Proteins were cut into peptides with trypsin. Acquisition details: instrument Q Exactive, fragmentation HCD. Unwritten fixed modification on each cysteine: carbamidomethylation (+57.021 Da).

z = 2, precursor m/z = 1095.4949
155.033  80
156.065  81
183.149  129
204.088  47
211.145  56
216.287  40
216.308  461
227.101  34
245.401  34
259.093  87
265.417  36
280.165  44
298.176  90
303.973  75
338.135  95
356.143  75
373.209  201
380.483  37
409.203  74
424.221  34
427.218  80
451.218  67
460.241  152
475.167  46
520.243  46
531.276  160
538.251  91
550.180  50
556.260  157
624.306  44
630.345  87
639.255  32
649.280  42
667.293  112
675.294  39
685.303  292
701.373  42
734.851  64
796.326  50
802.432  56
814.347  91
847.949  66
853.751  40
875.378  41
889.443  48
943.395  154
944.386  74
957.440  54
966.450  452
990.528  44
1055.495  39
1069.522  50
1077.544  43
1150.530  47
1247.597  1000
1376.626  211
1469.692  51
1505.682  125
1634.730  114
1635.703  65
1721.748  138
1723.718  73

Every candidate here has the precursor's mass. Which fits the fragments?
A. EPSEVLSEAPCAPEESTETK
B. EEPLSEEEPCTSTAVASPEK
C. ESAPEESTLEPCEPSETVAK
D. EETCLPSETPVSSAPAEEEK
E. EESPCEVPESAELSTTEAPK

Option B, EEPLSEEEPCTSTAVASPEK. Per candidate, the matched b and y ions number 1 for A, 21 for B, 0 for C, 2 for D and 2 for E.

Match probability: 99%
Interpreted peaks:
mz,ion
183.15,internal PL-CO
211.15,internal PL
227.10,internal EP
259.09,b(2)
280.17,internal PLS-H2O
298.18,internal PLS
338.14,b(3)-H2O
356.14,b(3)
373.21,y(3)
427.22,internal EPLS
451.22,b(4)-H2O
460.24,y(4)
475.17,internal SEEE
531.28,y(5)
538.25,b(5)-H2O
556.26,b(5)
624.31,y(12)(2+)
630.35,y(6)
667.29,b(6)-H2O
685.30,b(6)
701.37,y(7)
796.33,b(7)-H2O
802.43,y(8)
814.35,b(7)
943.40,b(8)
957.44,y(18)-H2O(2+)
966.45,y(18)(2+)
990.53,y(10)
1150.53,y(11)
1247.60,y(12)
1376.63,y(13)
1505.68,y(14)
1634.73,y(15)
1721.75,y(16)